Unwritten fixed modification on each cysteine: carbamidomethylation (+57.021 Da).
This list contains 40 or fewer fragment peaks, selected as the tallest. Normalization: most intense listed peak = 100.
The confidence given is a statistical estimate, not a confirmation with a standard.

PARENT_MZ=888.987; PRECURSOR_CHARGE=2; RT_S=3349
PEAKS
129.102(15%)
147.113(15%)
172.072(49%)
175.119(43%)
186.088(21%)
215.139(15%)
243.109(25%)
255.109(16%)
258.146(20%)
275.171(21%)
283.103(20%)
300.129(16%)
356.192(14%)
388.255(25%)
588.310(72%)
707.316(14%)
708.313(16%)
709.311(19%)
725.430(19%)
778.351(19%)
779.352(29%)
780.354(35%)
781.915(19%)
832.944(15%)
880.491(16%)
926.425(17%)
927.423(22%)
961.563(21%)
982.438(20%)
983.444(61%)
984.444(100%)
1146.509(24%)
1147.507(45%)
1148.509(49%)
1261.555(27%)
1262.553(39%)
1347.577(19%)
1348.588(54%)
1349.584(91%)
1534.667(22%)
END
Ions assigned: 147.113: y1 +K | 275.171: y2 +Q | 388.255: y3 +L | 725.430: y6 +SHI | 961.563: y8 +HV | 781.915: y14^2+ | 215.139: b2 +IT | 129.102: y1-H2O | 258.146: y2-NH3
Ranked matches:
1. ITTGSENLHVSHILQK: 90%
Modified residues: none
Formula: C77H129N23O25
Calculated monoisotopic mass: 1775.9530 Da
Share of listed intensity explained: 14%
Bonds covered: 6 of 15
Source protein: Glia-derived nexin (SERPINE2, P07093)
Protein positions: 327-342
Measured neutral mass: 1775.959 Da

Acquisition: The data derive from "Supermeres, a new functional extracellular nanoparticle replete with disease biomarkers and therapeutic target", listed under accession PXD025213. Species: Homo sapiens. The peptides come from proteins digested with trypsin. These are HCD spectra acquired on Q Exactive Plus.